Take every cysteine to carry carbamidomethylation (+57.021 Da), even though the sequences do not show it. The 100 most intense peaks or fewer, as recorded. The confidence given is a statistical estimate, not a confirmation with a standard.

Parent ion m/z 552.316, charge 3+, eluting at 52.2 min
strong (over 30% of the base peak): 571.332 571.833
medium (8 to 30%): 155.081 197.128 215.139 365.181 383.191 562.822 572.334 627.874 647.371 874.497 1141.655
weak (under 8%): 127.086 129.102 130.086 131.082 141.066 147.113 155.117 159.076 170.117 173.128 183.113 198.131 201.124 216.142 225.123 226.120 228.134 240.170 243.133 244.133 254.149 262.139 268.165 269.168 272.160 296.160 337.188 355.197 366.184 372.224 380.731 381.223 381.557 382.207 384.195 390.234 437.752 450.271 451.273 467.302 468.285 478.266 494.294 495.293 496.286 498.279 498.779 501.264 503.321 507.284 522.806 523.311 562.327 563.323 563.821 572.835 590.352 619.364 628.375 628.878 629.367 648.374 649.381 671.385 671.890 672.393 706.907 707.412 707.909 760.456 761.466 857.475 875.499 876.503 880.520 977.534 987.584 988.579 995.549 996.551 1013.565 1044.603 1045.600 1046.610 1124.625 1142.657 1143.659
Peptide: Q(deam)LASLPGLNLGSLKDK
Confidence: 0.98
Modified residues: deamidation on Q1; Calculated monoisotopic mass: 1653.9301 Da; Matched intensity: 86%; Cleavages seen: 14 of 15; Protein: Complexin-3 (CPLX3, Q8WVH0)
Fragment matches: 127.086 internal PG-CO, 129.102 y1-H2O, 130.086 y1-NH3, 131.082 internal AS-CO, 141.066 internal AS-H2O, 147.113 y1, 155.081 internal PG, 159.076 internal AS, 173.128 internal SL-CO, 183.113 internal SL-H2O, 201.124 internal SL, 215.139 a2, 216.142 a2 13C, 225.123 b2-H2O, 228.134 internal LN, 243.133 b2, 254.149 internal LAS-H2O, 262.139 y2, 268.165 internal LPG, 269.168 internal LPG 13C, 272.160 internal LAS, 296.160 b3-H2O, 355.197 internal SLPG, 372.224 y3-H2O, 380.731 y7 2+, 382.207 internal PGLN, 383.191 b4-H2O, 384.195 b4-H2O 13C, 390.234 y3, 437.752 y8 2+, 494.294 y9 2+, 495.293 internal PGLNL, 503.321 y4, 522.806 y10 2+, 523.311 y10 2+ 13C, 562.327 y11-H2O 2+, 562.822 y11-NH3 2+, 563.323 y11-NH3 2+ 13C, 563.821 y11-NH3 2+ 13C2, 571.332 y11 2+, 571.833 y11 2+ 13C, 572.334 y11 2+ 13C2, 572.835 y11 2+ 13C3, 590.352 y5, 619.364 y12-NH3 2+, 627.874 y12 2+, 628.375 y12 2+ 13C, 628.878 y12 2+ 13C2, 629.367 y6-H2O, 647.371 y6, 648.374 y6 13C, 649.381 y6 13C2, 671.385 y13 2+, 671.890 y13 2+ 13C, 672.393 y13 2+ 13C2, 706.907 y14 2+, 707.412 y14 2+ 13C, 707.909 y14 2+ 13C2, 760.456 y7, 761.466 y7 13C, 857.475 y8-NH3, 874.497 y8, 875.499 y8 13C, 876.503 y8 13C2, 987.584 y9, 988.579 y9 13C, 1044.603 y10, 1045.600 y10 13C, 1046.610 y10 13C2, 1124.625 y11-NH3, 1141.655 y11, 1142.657 y11 13C, 1143.659 y11 13C2

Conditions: Species: Homo sapiens. The experiment used HCD for fragmentation.